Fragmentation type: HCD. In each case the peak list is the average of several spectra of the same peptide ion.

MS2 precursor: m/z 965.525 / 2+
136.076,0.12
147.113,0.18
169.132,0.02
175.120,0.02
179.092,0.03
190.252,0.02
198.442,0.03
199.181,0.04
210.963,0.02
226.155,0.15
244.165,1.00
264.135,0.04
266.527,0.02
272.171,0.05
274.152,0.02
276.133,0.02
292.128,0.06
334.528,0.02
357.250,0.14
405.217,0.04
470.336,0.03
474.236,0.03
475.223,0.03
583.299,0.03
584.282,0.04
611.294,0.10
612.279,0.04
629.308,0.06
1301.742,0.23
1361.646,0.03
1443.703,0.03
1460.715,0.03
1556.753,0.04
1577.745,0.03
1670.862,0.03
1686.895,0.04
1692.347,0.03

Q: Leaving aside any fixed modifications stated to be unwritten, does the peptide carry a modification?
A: None.

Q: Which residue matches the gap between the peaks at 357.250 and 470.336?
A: The two peaks differ by 113.086; this matches leucine or isoleucine (L/I), residue mass 113.084.

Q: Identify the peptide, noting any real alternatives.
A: {"QYLSHPVNTYTGVLLPK": "high, 99%"}

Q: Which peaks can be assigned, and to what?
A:
136.076  Imm-Y
147.113  y1
226.155  y2-H2O
244.165  y2
264.135  a2
292.128  b2
357.250  y3
405.217  b3
470.336  y4
474.236  b4-H2O
475.223  b4-NH3
611.294  b5-H2O
612.279  b5-NH3
629.308  b5
1301.742  y12
1361.646  b12
1443.703  b13-NH3
1460.715  b13
1556.753  b14-NH3
1686.895  b15

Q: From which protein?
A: Probable zinc protease PqqL (pqqL, P31828), residues 915 to 931.

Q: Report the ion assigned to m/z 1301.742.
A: Identity of m/z 1301.742: y12 - the last 12 residues (PVNTYTGVLLPK), charge 1+.

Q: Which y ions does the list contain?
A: y1, y2, y3, y4 and y12.